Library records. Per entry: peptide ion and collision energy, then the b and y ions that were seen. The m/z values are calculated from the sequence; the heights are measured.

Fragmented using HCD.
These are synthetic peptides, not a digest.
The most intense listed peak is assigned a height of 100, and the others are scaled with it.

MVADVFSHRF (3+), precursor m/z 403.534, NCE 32
166.086 70 y1
230.127 4 y3 2+
231.116 11 b2
273.643 6 y4 2+
302.153 3 b3
322.187 11 y2
347.177 12 y5 2+
396.711 8 y6 2+
454.225 5 y7 2+
459.246 19 y3
489.743 13 y8 2+
546.278 92 y4
693.347 100 y5
792.415 23 y6
907.442 25 y7
978.479 10 y8

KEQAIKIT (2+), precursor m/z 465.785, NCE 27
120.066 60 y1
233.150 40 y2
349.713 5 b6 2+
361.245 15 y3
386.203 5 b3
406.255 100 b7 2+
457.241 45 b4
545.366 5 y5
570.325 60 b5
673.424 10 y6
698.420 95 b6
802.467 25 y7
811.504 15 b7

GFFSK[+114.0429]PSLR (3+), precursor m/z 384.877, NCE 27
175.119 4 y1
205.097 11 b2
236.648 8 y4 2+
288.203 2 y2
352.166 2 b3
357.716 8 y5 2+
375.235 9 y3
401.233 6 y6 2+
472.288 100 y4
474.767 8 y7 2+
714.426 7 y5
801.458 6 y6

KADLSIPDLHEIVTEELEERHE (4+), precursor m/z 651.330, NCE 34
148.060 66 y1
200.139 19 b2
221.114 14 y3 2+
258.145 2 b5 2+
285.119 34 y2
285.635 17 y4 2+
315.166 29 b3
350.156 19 y5 2+
406.698 54 y6 2+
424.202 2 y10 3+
428.250 19 b4
441.220 29 y3
471.220 20 y7 2+
515.282 24 b5
535.741 12 y8 2+
545.798 31 b10 2+
550.597 63 y13 3+
570.263 71 y4
586.265 25 y9 2+
588.292 66 y14 3+
610.320 88 b11 2+
628.366 54 b6
635.799 20 y10 2+
658.985 51 y16 3+
666.862 44 b12 2+
692.341 24 y11 2+
696.680 3 y17 3+
699.306 100 y5
716.396 27 b13 2+
725.419 2 b7
756.862 41 y12 2+
766.920 8 b14 2+
773.401 5 b20 3+
812.390 46 y6
825.392 25 y13 2+
831.441 12 b15 2+
840.446 41 b8
881.934 12 y14 2+
895.962 19 b16 2+
939.447 7 y15 2+
941.432 19 y7
952.504 3 b17 2+
953.530 19 b9
987.974 63 y16 2+
1044.516 5 y17 2+
1070.475 8 y8
1088.032 7 y18 2+
1090.589 2 b10
1171.523 14 y9
1270.591 2 y10

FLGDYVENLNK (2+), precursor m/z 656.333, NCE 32
147.113 4 y1
261.160 56 b2
318.181 7 b3
374.240 10 y3
433.208 9 b4
488.283 22 y4
596.271 2 b5
617.325 30 y5
716.394 23 y6
879.457 23 y7
994.484 10 y8
1051.505 100 y9
1164.589 10 y10

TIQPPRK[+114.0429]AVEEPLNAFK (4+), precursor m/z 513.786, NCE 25
147.113 8 y1
215.139 51 b2
294.181 11 y2
343.198 24 b3
345.203 67 y6 2+
365.218 11 y3
412.235 3 b10 3+
455.249 9 b11 3+
474.245 2 y8 2+
479.261 50 y4
487.600 12 b12 3+
523.779 2 y9 2+
538.298 3 y13 3+
559.298 4 y10 2+
570.649 76 y14 3+
592.345 18 y5
613.336 19 y15 3+
617.849 3 b10 2+
651.030 5 y16 3+
680.367 4 y11 2+
689.398 100 y6
730.896 5 b12 2+
806.944 6 y13 2+
818.441 16 y7
855.470 22 y14 2+
947.483 18 y8
1046.552 5 y9

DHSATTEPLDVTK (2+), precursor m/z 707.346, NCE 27
147.113 16 y1
248.160 16 y2
253.093 100 b2
340.125 18 b3
411.162 13 b4
534.236 11 b10 2+
649.833 31 y12 2+
672.393 36 y6
742.300 13 b7
902.483 23 y8
1003.531 30 y9
1067.464 11 b10
1074.568 21 y10
1161.600 66 y11

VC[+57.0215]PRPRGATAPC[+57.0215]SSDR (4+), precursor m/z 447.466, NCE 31
175.119 13 y1
260.106 2 b2
290.146 3 y2
361.150 14 y6 2+
377.178 12 y3
464.210 45 y4
498.264 23 b9 2+
509.920 2 y14 3+
533.782 100 b10 2+
582.309 2 b11 2+
624.241 20 y5
662.324 2 b12 2+
721.293 3 y6

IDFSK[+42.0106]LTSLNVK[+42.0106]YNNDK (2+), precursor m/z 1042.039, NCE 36
147.113 10 y1
229.118 28 b2
262.140 17 y2
376.187 40 b3
463.219 6 b4
490.226 45 y4
633.324 16 b5
653.289 100 y5
746.408 3 b6
823.394 73 y6
922.463 19 y7
1036.506 30 y8
1149.590 16 y9
1236.622 28 y10
1337.670 31 y11
1450.754 14 y12

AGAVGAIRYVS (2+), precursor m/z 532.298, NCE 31
106.050 2 y1
129.066 9 b2
200.103 41 b3
299.171 8 b4
348.711 4 b8 2+
356.193 2 b5
427.230 3 b6
430.243 1 b9 2+
432.751 2 y8 2+
524.283 7 y4
637.367 13 y5
696.415 4 b8
708.404 14 y6
765.425 100 y7
859.478 9 b9
864.494 15 y8
935.531 2 y9
958.547 2 b10
992.552 3 y10